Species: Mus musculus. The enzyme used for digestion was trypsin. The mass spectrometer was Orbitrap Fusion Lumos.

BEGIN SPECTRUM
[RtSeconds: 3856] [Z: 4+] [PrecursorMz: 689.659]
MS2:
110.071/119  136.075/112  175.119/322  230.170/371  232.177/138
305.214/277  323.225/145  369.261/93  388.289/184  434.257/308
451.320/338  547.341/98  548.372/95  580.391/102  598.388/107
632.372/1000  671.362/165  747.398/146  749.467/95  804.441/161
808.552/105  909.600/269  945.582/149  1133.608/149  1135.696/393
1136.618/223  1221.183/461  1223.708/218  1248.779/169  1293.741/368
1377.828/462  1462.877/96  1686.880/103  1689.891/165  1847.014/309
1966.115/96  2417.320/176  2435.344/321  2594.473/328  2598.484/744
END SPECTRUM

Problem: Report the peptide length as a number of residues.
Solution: 17 residues.

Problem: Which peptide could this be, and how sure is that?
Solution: [TMTpro]-K[TMTpro]ATPEIVDNK[TMTpro]DGTVTVR 99%

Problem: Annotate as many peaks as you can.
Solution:
m/z 632.372: y6
m/z 1135.696: b5
m/z 1293.741: y9
m/z 175.119: y1
m/z 1847.014: y14
m/z 305.214: tag ion
m/z 909.600: b3
m/z 1248.779: b6
m/z 747.398: y7
m/z 808.552: b2
m/z 1462.877: b8
m/z 369.261: b1(2+)

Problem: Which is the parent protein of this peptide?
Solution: Filamin-B (Flnb, Q80X90), residues 1771 to 1787.

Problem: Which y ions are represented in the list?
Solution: y1, y6, y7, y9 and y14.